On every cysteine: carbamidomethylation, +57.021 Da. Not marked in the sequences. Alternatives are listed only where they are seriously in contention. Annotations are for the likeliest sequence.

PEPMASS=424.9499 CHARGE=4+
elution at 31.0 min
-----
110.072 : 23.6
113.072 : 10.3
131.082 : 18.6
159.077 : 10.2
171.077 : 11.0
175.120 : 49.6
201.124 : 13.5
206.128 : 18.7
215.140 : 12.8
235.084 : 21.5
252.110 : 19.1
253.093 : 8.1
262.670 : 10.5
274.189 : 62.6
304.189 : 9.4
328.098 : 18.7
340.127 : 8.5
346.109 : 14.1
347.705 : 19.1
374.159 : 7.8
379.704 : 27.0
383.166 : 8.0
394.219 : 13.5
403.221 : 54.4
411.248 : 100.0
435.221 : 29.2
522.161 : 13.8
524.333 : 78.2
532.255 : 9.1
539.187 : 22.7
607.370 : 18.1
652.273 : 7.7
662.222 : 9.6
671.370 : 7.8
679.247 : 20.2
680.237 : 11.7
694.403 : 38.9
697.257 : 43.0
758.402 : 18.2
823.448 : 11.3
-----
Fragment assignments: 175.120 [y1+]; 274.189 [y2+]; 411.248 [y3+]; 206.128 [y3++]; 524.333 [y4+]; 262.670 [y4++]; 671.370 [y5+]; 758.402 [y6+]; 379.704 [y6++]; 159.077 [b2+]; 697.257 [b7+]; 394.219 [y3-NH3+]; 607.370 [y5-CH4SO+]; 694.403 [y6-CH4SO+]; 347.705 [y6-CH4SO++]; 823.448 [y7-CH4SO+]; 435.221 [y7-H2O++]; 679.247 [b7-H2O+]; 680.237 [b7-NH3+]; 340.127 [b7-H2O++]; 131.082 [a2+]; 252.110 [internal NH]; 253.093 [internal HD]; 110.072 [imm. H]
Candidate peptides:
1. GTNHDGDIESM(+15.99)LHVR (prob. 99%)
Monoisotopic mass: 1695.7635 Da
Precursor error: +4.1 ppm
Source protein: Raftlin-2 (RFTN2, Q52LD8)
Location: 173-187
Protein's organism: Homo sapiens
Measured neutral mass: 1695.770 Da
Residues whose order the peaks leave open: G1-T2, N3-D7, I8-E9

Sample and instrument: The sample was prepared from Homo sapiens. Ions fragmented via HCD.